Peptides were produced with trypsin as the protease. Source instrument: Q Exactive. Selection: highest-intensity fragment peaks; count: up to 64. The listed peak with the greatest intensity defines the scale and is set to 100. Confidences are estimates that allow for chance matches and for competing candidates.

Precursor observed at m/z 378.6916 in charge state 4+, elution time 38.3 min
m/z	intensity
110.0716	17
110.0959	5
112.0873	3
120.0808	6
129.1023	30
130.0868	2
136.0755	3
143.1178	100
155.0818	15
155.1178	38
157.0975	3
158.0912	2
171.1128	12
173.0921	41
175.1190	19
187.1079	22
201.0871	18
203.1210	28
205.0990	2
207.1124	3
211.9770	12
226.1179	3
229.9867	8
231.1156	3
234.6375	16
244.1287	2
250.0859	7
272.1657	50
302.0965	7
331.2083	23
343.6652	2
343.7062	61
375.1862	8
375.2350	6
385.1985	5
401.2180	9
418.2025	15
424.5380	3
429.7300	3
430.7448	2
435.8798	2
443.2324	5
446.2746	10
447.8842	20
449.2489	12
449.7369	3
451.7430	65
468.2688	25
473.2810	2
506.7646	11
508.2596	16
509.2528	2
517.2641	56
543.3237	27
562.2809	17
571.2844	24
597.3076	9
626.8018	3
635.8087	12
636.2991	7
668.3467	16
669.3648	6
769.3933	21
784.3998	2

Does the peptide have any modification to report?
None.

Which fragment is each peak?
175.1190 y1, 331.2083 y3, 468.2688 y4, 234.6375 y4^2, 597.3076 y5, 668.3467 y6, 769.3933 y7, 385.1985 y7^2, 449.2489 y8^2, 506.7646 y9^2, 571.2844 y10^2, 635.8087 y11^2, 447.8842 y12^3, 171.1128 b2, 158.0912 y1-NH3, 562.2809 y10-H2O^2, 626.8018 y11-H2O^2, 143.1178 a2, 110.0716 immonium H, 112.0873 immonium R-NH3

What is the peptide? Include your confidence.
GLAEEDKTAEHGVR
Confidence: 0.99